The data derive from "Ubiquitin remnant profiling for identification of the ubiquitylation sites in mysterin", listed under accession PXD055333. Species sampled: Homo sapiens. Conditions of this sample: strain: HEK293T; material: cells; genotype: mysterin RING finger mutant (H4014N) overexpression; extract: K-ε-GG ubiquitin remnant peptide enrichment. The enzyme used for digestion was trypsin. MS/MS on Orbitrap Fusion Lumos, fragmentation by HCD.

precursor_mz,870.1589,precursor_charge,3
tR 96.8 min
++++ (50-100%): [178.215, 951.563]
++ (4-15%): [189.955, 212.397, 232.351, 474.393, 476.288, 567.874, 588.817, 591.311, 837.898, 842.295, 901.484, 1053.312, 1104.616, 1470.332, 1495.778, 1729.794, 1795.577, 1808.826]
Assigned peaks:
ion	m/z
y9+	951.56
y9++	476.29
b8+	901.48
Plausible peptides: {"GGIFK(+114.04)QGVPAFTVLQPEGPLAVLR": 0.60}
Measured neutral mass: 2607.455 Da